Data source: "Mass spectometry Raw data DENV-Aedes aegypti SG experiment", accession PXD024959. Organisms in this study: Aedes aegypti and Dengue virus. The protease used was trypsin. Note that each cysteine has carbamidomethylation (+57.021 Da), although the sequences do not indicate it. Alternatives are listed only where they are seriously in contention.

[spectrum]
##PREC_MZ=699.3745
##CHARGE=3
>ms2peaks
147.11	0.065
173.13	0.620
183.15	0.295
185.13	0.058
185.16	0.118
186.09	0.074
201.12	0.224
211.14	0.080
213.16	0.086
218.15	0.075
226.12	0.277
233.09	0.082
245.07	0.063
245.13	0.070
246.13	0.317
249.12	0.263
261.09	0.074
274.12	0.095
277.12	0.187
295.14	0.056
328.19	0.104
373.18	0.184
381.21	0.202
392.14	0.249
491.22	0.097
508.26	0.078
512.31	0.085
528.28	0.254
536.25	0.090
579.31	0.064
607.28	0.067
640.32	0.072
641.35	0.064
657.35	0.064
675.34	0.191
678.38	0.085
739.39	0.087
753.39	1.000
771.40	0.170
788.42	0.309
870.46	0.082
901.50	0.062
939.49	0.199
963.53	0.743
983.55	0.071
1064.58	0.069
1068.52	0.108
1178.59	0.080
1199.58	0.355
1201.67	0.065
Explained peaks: 147.11 y1; 218.15 y2; 381.21 y3; 528.28 y4; 753.39 y6; 963.53 y8; 1064.58 y9; 277.12 b2; 392.14 b3; 491.22 b4; 788.42 b7; 901.50 b8; 201.12 y2-NH3; 1178.59 y10-NH3; 249.12 a2; 183.15 internal-PL-CO; 185.13 internal-LA; 185.16 internal-VI-CO; 211.14 internal-PL; 213.16 internal-VI; 226.12 internal-PQ; 233.09 internal-MT; 245.07 internal-ED; 245.13 internal-LM; 328.19 internal-DVI; 373.18 internal-PQF; 536.25 internal-PQFY
Call: FEDVILALMTPLPQFYAK (secure)
Modifications: none
Calculated mass: 2095.1064 Da
Mass error: -2.2 ppm
Species: Aedes aegypti
Residues the ladder does not order: F1-E2, I5-A7, P11-L12, P13-Q14